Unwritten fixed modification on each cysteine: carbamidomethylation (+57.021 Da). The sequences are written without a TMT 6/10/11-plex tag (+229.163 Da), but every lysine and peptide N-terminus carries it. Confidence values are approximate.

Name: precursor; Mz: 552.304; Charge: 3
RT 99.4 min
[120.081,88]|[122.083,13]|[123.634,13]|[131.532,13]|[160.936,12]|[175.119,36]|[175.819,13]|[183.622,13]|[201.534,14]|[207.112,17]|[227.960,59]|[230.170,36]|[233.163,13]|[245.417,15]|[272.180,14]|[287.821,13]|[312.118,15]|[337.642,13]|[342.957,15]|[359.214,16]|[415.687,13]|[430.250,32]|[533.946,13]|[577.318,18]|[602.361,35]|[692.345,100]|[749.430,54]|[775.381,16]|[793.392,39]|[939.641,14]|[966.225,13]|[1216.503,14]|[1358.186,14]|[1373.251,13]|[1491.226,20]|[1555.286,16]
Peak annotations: [(175.119, "y1 +R"), (602.361, "y5"), (749.430, "y6 +F"), (359.214, "b1 +E"), (430.250, "b2 +A"), (577.318, "b3 +F"), (692.345, "b4 +D"), (793.392, "b5 +T"), (775.381, "b5-H2O"), (120.081, "imm. F"), (230.170, "intact tag")]
Peptide candidates:
1. EAFDTIFSQVLR [99%]
Modifications: only the fixed ones; Molecular formula: C73[13C]4H120N17[15N]O22; Intensity explained: 54%; Backbone bonds with an ion: 8 of 11; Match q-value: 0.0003; Taxon: Drosophila melanogaster; Observed mass: 1653.890 Da; Order not fixed by the main ion series: S8-L11

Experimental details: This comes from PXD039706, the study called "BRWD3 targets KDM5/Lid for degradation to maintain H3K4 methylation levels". The sample under study is from Drosophila melanogaster. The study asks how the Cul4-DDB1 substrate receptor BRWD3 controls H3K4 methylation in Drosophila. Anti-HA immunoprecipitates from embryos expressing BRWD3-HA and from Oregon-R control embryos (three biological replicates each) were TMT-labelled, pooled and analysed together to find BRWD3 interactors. Sample details: material: embryos; time: 18-24 h after egg laying; extract: anti-HA immunoprecipitation; mixed conditions: BRWD3-HA IP and Oregon-R control IP, 3 replicates each. Digestion was done with trypsin. How were the spectra acquired? On Orbitrap Fusion, using HCD.